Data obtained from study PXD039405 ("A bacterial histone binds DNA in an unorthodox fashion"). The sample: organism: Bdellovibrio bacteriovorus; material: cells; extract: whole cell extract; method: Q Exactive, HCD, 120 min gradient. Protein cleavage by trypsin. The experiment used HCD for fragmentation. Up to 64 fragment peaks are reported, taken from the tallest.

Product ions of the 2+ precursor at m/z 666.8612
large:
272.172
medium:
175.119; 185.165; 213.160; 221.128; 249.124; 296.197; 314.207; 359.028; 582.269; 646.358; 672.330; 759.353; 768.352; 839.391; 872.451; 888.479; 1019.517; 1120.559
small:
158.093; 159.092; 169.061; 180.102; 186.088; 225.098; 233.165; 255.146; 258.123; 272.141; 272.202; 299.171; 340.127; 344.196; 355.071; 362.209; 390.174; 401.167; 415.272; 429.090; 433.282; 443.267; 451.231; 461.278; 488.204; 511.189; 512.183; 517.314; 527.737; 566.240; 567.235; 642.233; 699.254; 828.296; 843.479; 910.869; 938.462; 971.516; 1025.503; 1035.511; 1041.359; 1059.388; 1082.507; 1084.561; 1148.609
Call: VLTFLSPTSDPR - near certain
Calculated monoisotopic mass: 1331.7085 Da
Intensity explained: 59%
Bonds covered: 7 of 11
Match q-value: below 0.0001
Protein match: Peptidoglycan glycosyltransferase RodA (rodA, Q6MKD8)
Position in protein: 219-230
Peaks accounted for: 175.119 is y1; 272.172 is y2; 672.330 is y6; 759.353 is y7; 872.451 is y8; 1019.517 is y9; 1120.559 is y10; 213.160 is b2; 314.207 is b3; 461.278 is b4; 158.093 is y1-NH3; 255.146 is y2-NH3; 296.197 is b3-H2O; 443.267 is b4-H2O; 185.165 is a2; 433.282 is a4; 221.128 is internal TF-CO; 249.124 is internal TF; 344.196 is internal LTF-H2O; 362.209 is internal LTF; 401.167 is internal PTSD